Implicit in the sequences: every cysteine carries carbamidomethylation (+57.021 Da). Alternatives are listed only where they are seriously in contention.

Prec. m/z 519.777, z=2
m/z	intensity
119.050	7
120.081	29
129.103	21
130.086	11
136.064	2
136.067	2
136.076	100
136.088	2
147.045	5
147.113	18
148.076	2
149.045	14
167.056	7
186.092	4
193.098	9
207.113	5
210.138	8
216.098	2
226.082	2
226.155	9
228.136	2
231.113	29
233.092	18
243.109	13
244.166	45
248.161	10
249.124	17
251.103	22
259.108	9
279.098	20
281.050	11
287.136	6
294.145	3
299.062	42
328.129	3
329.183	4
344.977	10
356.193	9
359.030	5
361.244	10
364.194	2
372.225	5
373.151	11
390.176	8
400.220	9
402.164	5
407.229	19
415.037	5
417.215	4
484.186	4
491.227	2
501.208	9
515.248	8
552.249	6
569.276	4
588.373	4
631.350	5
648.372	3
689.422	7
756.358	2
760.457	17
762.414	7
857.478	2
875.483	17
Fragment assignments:
y1	147.113
y2	248.161
y3	361.244
y5	588.373
y6	689.422
y7	760.457
y8	875.483
b2	279.098
y1-H2O	129.103
y1-NH3	130.086
y8-H2O	857.478
a2	251.103
int(ATN)	287.136
int(TNI)	329.183
int(ATNI)	400.220
int(DATN)	402.164
Imm-Y	136.076
Sequences that fit:
1) YDATNIITK	99%
Molecular formula: C46H75N11O16 | Matched intensity: 40% | Bonds covered: 7 of 8 | Source protein: Dihydrofolate synthase/folylpolyglutamate synthase (folC, Q17ZZ4) | Protein positions: 149-157 | Precursor neutral mass: 1037.539 Da | Residues whose order the peaks leave open: N5-I6

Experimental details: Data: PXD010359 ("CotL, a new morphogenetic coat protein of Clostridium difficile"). The material is from Clostridioides difficile 630. Sample details: strain: 630; material: spores; extract: total spore proteins, urea 8 M. Protein cleavage by trypsin. MS/MS on Q Exactive HF, fragmentation by HCD.